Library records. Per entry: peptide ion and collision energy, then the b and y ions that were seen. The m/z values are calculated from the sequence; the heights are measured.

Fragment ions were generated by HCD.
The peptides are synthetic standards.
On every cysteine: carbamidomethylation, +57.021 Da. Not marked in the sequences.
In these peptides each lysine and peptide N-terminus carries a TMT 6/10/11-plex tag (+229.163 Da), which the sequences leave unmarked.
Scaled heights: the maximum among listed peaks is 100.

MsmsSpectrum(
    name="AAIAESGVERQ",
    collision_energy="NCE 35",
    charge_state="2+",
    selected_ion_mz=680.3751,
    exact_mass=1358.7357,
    mz_array=[301.21,372.24,485.33,556.37,675.34,685.41,772.44,804.38,829.46,875.42,988.51,1059.54],
    intensity_array=[90,100,73,56,71,84,27,14,28,47,31,43],
    ion=["b1","b2","b3","b4","y6","b5","b6","y7","b7","y8","y9","y10"]
)

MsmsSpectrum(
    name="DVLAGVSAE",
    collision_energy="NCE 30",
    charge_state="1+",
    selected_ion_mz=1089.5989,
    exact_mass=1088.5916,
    mz_array=[306.13,345.20,444.27,533.26,557.35,628.39,646.34,685.41,745.41,784.48,871.51,942.55],
    intensity_array=[2,34,57,2,88,84,2,79,2,100,43,21],
    ion=["y3","b1","b2","y6","b3","b4","y7","b5","y8","b6","b7","b8"]
)

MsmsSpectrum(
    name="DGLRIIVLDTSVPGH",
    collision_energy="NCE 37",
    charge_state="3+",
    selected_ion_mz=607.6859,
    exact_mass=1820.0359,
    mz_array=[156.08,213.10,310.15,336.21,345.20,392.75,409.22,449.29,498.82,515.30,555.37,612.88,663.40,671.40,706.92,756.45,833.49,996.64,1224.75,1325.80,1412.83],
    intensity_array=[100,32,53,4,4,1,1,4,7,2,7,51,19,3,37,4,2,1,3,1,3],
    ion=["y1","y2","y3","b4^2","b1","b5^2","y4","b6^2","b7^2","b3","b8^2","b9^2","b10^2","b4","b11^2","b12^2","b14^2","b7","b9","b10","b11"]
)

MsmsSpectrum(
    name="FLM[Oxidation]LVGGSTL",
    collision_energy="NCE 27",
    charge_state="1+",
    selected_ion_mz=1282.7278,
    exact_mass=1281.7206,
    mz_array=[377.24,434.22,490.32,533.29,637.36,646.38,750.44,793.41,849.51,906.53,963.55,1050.59,1151.63],
    intensity_array=[15,1,23,3,28,4,45,3,100,29,20,28,22],
    ion=["b1","y5","b2","y6","b3","y7","b4","y8","b5","b6","b7","b8","b9"]
)

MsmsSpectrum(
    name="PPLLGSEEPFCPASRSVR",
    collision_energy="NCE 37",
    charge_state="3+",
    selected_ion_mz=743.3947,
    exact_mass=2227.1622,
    mz_array=[175.12,274.19,327.22,361.22,386.72,466.74,517.32,537.36,588.80,604.35,650.44,653.32,675.39,707.47,772.44,789.87,794.50,846.41,902.95,923.54,932.47,934.48,951.48,978.00,1027.53,1052.58,1176.59,1296.70,1578.73],
    intensity_array=[78,6,5,10,12,9,3,39,100,4,28,24,9,26,22,14,19,14,7,45,9,12,53,8,29,80,16,8,4],
    ion=["y1","y2","b1","y3","y7^2","y8^2","y4","b3","y10^2","y5","b4","y11^2","y6","b5","y7","y14^2","b6","y15^2","y16^2","b7","y8","b15^2","y17^2","b16^2","b17^2","b8","y10","b10","y14"]
)

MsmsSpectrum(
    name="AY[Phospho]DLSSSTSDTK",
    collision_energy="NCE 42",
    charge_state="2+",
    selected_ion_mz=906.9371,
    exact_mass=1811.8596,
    mz_array=[301.21,376.28,477.32,544.24,592.35,659.26,679.38,772.35,780.43,859.38,867.46,946.41,954.49,1041.53,1154.61,1336.55],
    intensity_array=[42,42,84,18,9,100,13,16,9,4,17,4,6,9,8,7],
    ion=["b1","y1","y2","b2","y3","b3","y4","b4","y5","b5","y6","b6","y7","y8","y9","b10"]
)